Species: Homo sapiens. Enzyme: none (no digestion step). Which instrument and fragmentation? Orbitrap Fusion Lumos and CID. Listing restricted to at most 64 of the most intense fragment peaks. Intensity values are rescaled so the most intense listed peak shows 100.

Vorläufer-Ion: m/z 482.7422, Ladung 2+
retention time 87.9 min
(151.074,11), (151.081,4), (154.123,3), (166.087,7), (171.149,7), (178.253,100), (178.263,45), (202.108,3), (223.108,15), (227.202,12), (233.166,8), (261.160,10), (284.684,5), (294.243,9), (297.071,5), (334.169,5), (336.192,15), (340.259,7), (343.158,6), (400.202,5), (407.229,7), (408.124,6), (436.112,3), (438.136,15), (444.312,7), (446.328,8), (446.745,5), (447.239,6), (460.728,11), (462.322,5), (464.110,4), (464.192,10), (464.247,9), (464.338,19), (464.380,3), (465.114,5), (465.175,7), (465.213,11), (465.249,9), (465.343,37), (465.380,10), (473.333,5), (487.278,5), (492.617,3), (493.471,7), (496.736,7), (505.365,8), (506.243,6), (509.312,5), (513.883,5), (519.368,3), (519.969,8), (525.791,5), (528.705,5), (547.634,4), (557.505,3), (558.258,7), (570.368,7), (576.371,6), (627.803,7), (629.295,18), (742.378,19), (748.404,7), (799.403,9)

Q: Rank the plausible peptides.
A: DTPPFALGF - 0.99

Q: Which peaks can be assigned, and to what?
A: 166.087 y1, 223.108 y2, 336.192 y3, 407.229 y4, 558.258 b5, 629.295 b6, 742.378 b7, 748.404 y7, 799.403 b8

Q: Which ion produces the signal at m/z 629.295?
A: m/z: 629.295 | Ion: b6 | Description: the first 6 residues (DTPPFA), charge 1+

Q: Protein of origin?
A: Bridge-like lipid transfer protein family member 2 (BLTP2, Q14667), residues 436 to 444.

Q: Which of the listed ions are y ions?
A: y1, y2, y3, y4 and y7.